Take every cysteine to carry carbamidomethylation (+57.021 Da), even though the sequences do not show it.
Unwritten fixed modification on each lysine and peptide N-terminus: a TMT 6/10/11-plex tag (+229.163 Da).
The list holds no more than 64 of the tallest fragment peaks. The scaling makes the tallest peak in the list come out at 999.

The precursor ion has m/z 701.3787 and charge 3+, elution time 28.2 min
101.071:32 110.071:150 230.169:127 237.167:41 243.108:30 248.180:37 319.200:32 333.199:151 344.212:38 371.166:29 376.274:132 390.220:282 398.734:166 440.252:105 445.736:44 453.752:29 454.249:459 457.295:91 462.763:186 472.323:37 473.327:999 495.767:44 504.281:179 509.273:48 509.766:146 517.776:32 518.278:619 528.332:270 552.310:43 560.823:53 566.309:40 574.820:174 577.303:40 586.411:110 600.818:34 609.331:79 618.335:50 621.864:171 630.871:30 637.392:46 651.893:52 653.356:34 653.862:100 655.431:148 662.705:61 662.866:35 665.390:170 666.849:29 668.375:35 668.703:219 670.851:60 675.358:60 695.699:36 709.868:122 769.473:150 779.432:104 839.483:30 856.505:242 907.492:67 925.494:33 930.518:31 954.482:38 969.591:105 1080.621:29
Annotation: Q immonium = 101.071 | H immonium = 110.071 | intact tag = 230.169 | y2^2+ = 237.167 | internal NQ = 243.108 | b4^2+ = 333.199 | b1 = 344.212 | internal NQQ = 371.166 | y1 = 376.274 | b5^2+ = 390.220 | b6-NH3^2+ = 445.736 | b6^2+ = 454.249 | b2 = 457.295 | y2 = 473.327 | b7-H2O^2+ = 509.273 | b7-NH3^2+ = 509.766 | b7^2+ = 518.278 | b3 = 528.332 | b8-NH3^2+ = 566.309 | b8^2+ = 574.820 | y3 = 586.411 | b9-H2O^2+ = 609.331 | b9^2+ = 618.335 | a4 = 637.392 | y4-H3PO4 = 655.431 | b4 = 665.390 | b10-NH3^2+ = 666.849 | b10^2+ = 675.358 | p-NH3^3+ = 695.699 | b11-H3PO4^2+ = 709.868 | y5-H3PO4 = 769.473 | b5 = 779.432 | y6-H3PO4 = 856.505 | b6 = 907.492 | y6 = 954.482 | y7-H3PO4 = 969.591
Shortlist:
1) NLAHNQQLSNS(+79.97)LPK 99%
Mods: phosphorylation on S11 | Molecular formula: C82[13C]8H151N24[15N]2O29P | Intensity explained: 74% | Backbone bonds with an ion: 13 of 13 | Organism: Danio rerio | Neutral mass: 2101.114 Da | Order taken from the database: none

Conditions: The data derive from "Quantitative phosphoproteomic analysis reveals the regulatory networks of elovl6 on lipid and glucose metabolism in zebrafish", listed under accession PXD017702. The sample was taken from Danio rerio. The sample was digested using trypsin. Acquisition details: instrument Q Exactive Plus, fragmentation HCD.